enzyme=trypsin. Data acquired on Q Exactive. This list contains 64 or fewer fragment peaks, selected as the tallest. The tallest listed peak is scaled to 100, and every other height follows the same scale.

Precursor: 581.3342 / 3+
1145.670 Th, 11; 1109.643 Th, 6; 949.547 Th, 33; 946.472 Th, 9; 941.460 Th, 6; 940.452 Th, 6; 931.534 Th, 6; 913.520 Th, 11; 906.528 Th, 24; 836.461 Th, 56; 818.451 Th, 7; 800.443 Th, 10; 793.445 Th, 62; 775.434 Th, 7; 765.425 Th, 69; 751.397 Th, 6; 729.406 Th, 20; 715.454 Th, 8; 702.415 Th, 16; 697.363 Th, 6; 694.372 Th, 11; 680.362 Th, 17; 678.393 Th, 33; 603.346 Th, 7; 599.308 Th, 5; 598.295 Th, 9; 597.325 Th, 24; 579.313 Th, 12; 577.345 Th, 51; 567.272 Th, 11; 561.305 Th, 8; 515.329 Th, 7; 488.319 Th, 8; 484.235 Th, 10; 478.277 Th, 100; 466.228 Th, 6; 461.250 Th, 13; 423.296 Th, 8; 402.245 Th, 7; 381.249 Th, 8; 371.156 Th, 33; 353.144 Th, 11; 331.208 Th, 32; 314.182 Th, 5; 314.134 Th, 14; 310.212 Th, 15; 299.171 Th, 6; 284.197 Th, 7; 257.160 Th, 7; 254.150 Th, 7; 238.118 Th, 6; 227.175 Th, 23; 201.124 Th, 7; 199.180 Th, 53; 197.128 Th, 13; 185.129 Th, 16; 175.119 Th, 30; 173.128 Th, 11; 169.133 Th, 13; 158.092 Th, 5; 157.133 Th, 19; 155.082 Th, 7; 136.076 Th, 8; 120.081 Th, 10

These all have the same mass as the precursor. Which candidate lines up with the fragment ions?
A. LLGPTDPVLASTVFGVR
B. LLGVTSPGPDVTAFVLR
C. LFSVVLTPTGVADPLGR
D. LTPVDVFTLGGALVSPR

Which one? A, LLGPTDPVLASTVFGVR.

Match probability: 99%
Fragment ions: 175.119 y1 | 331.208 y3 | 478.277 y4 | 577.345 y5 | 678.393 y6 | 765.425 y7 | 836.461 y8 | 949.547 y9 | 1145.670 y11 | 227.175 b2 | 284.197 b3 | 381.249 b4 | 597.325 b6 | 694.372 b7 | 793.445 b8 | 906.528 b9 | 158.092 y1-NH3 | 257.160 y2-NH3 | 314.182 y3-NH3 | 461.250 y4-NH3 | 818.451 y8-H2O | 931.534 y9-H2O | 579.313 b6-H2O | 775.434 b8-H2O | 199.180 a2 | 155.082 int(GP) | 157.133 int(LA-CO) | 169.133 int(PV-CO) | 173.128 int(TV-CO) | 185.129 int(LA) | 197.128 int(PV) | 201.124 int(TV) | 310.212 int(PVL) | 314.134 int(PTD) | 371.156 int(GPTD) | 120.081 imm(F)